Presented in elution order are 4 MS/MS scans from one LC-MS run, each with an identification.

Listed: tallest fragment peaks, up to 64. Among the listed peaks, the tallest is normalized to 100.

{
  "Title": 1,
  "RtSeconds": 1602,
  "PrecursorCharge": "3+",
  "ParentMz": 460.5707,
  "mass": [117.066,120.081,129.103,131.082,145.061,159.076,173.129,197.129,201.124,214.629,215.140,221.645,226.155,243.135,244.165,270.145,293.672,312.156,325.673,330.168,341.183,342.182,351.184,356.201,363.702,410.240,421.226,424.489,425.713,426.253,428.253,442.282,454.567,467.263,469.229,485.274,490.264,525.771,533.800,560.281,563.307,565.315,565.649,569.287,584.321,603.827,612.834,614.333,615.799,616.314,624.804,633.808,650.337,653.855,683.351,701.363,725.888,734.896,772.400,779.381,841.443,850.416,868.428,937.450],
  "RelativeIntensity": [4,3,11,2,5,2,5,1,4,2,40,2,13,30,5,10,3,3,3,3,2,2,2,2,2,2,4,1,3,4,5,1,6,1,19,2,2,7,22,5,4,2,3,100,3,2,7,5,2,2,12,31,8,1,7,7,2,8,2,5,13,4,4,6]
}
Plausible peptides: {"LESLSAESHRPPG": "99%"}
Explained peaks:
- 270.145: y3
- 563.307: y5
- 650.337: y6
- 325.673: y6^2+
- 779.381: y7
- 850.416: y8
- 425.713: y8^2+
- 937.450: y9
- 469.229: y9^2+
- 525.771: y10^2+
- 569.287: y11^2+
- 633.808: y12^2+
- 243.135: b2
- 330.168: b3
- 560.281: y11-H2O^2+
- 624.804: y12-H2O^2+
- 312.156: b3-H2O
- 215.140: a2
- 454.567: parent-H2O^3+
- 131.082: SA-CO internal
- 159.076: SA internal
- 173.129: SL-CO internal
- 201.124: SL internal
Likely also present: SGPKPFSAPKPQTSPSPK [z=4] - b2 145.061, y2 244.165, y4 428.253, b5 467.263, b6 614.333, b7 701.363, b8 772.400, y8 841.443

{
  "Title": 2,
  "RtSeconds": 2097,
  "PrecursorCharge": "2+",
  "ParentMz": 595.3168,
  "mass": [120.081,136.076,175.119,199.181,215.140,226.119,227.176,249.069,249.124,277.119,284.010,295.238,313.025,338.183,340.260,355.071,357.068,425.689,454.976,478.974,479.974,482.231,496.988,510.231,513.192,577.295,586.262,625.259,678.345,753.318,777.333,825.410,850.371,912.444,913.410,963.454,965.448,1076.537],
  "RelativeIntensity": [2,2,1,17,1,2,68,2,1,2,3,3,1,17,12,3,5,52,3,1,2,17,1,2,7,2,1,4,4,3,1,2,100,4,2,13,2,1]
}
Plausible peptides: {"ILIPQDGDYR": "99%"}
Explained peaks:
- 175.119: y1
- 338.183: y2
- 510.231: y4
- 625.259: y5
- 753.318: y6
- 850.371: y7
- 425.689: y7^2+
- 963.454: y8
- 482.231: y8^2+
- 1076.537: y9
- 227.176: b2
- 340.260: b3
- 199.181: a2
- 226.119: PQ internal
- 513.192: PQDGD internal
- 136.076: imm. Y

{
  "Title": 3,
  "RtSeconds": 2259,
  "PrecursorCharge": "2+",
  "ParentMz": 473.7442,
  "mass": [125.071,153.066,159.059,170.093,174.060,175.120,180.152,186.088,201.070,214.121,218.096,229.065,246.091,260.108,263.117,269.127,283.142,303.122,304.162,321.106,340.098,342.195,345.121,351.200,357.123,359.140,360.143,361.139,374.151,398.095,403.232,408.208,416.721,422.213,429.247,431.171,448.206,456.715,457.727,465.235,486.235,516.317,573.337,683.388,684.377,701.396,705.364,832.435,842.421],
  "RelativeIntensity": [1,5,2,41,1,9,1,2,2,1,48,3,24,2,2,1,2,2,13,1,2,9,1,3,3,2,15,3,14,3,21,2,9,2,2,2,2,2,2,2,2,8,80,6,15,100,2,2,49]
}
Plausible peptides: {"NMQGLVER": "99%"}
Explained peaks:
- 175.120: y1
- 304.162: y2
- 403.232: y3
- 516.317: y4
- 573.337: y5
- 701.396: y6
- 351.200: y6^2+
- 832.435: y7
- 416.721: y7^2+
- 246.091: b2
- 374.151: b3
- 431.171: b4
- 683.388: y6-H2O
- 342.195: y6-H2O^2+
- 408.208: y7-NH3^2+
- 229.065: b2-NH3
- 357.123: b3-NH3
- 218.096: a2
- 465.235: parent-NH3^2+
- 186.088: QG internal
- 260.108: MQ internal

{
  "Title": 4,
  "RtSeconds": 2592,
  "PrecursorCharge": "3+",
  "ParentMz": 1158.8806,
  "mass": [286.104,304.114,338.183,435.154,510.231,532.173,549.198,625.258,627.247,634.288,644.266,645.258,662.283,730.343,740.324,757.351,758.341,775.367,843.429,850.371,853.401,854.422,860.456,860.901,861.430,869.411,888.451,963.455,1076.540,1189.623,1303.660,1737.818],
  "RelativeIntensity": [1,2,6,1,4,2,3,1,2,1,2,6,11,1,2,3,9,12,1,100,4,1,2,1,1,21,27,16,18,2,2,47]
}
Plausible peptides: {"(carb)-YLSEDALDC(cam)EIVSAKSSEMNILIPQDGDYR": "90%"}
Explained peaks:
- 338.183: y2
- 510.231: y4
- 625.258: y5
- 850.371: y7
- 963.455: y8
- 1076.540: y9
- 1189.623: y10
- 1303.660: y11
- 1737.818: b15
- 869.411: b15^2+
- 286.104: SSE-H2O internal
- 304.114: SSE internal
- 435.154: SSEM internal

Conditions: Species of origin: Homo sapiens. Ions fragmented via HCD.